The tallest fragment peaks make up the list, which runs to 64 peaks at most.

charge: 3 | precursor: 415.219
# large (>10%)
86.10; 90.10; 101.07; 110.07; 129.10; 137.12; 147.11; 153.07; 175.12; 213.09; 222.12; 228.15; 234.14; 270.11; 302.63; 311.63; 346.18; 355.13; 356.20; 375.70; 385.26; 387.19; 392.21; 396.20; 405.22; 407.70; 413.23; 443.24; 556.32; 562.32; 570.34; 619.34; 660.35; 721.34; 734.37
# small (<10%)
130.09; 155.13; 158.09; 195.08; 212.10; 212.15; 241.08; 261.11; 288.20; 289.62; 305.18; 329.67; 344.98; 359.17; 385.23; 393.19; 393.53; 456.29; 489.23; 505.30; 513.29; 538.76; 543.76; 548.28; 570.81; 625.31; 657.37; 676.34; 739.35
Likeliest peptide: RAQGPDGGLSASK
Match probability: 99%
Mods: none
Bond coverage: 11 of 12
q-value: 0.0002
Protein match: Nicotinate phosphoribosyltransferase (Naprt, Q9VQX4)
Residues: 184-196
Taxon: Drosophila melanogaster
Ions assigned: 86.10 immonium L/I; 101.07 immonium Q; 129.10 y(1)-H2O; 130.09 y(1)-NH3; 147.11 y(1); 228.15 b(2); 234.14 y(2); 270.11 int GPD; 305.18 y(3); 356.20 b(3); 385.23 a(4); 392.21 y(4); 396.20 b(4)-NH3; 407.70 y(9)-NH3^2; 413.23 b(4); 505.30 y(5); 562.32 y(6); 619.34 y(7); 625.31 b(6); 721.34 b(8)-H2O; 734.37 y(8); 739.35 b(8)
Likely also present: M[+15.9949]EGNHTLPNGR [z=3] - 175.12 y(1); 346.18 y(3); 443.24 y(4); 556.32 y(5); 657.37 y(6)

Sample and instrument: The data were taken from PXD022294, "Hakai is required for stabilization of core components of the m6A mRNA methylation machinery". The sample is from Drosophila melanogaster. Sample details: strain: S2R+; material: cells; silac mix: Hakai knockdown (heavy) vs lacZ control knockdown (light), forward. Peptides were produced with trypsin as the protease. The instrument was Q Exactive Plus, and the fragmentation method was HCD.